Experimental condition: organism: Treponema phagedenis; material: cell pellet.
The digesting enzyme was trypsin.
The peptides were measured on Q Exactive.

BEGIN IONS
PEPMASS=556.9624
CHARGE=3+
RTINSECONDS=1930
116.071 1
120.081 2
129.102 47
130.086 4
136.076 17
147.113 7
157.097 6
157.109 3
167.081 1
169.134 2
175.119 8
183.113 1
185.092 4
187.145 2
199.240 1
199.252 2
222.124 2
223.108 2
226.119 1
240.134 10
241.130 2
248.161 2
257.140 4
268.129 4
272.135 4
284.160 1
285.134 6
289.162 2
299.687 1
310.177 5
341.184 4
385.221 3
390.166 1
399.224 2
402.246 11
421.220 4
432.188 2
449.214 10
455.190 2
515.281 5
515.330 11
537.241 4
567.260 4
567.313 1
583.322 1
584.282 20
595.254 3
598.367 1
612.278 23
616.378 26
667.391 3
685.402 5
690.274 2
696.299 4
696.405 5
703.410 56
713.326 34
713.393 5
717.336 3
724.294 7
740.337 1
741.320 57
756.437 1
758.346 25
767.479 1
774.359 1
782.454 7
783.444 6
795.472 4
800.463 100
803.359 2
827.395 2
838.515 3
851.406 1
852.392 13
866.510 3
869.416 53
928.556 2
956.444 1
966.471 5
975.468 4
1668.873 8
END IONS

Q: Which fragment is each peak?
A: imm. Y 136.076 | PS-28 internal 157.097 | y1-18 157.109 | PS-18 internal 167.081 | y1 175.119 | PS internal 185.092 | y2-17 272.135 | y2 289.162 | y5-18(2+) 299.687 | y3-17 385.221 | PSTI internal 399.224 | y3 402.246 | a3 421.220 | b3-17 432.188 | b3 449.214 | y4 515.330 | a4 584.282 | b4-17 595.254 | y5-18 598.367 | b4 612.278 | y5 616.378 | y6-18 685.402 | y6 703.410 | a5 713.326 | b5-17 724.294 | b5 741.320 | y7-18 782.454 | y7-17 783.444 | y7 800.463 | b6-18 851.406 | b6-17 852.392 | b6 869.416 | y8 928.556 | b7 966.471 | prec 1668.873

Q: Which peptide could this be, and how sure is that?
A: REYYEKPSTILNR
Confidence in the match: 99%
Could also be: n/a
Probable co-eluting peptide: RDIPTIVATK, charge 2, m/z 557.34; its peaks: y1 147.113 | y2 248.161 | b5 583.322 | b6 696.405 | b7 795.472 | b8 866.510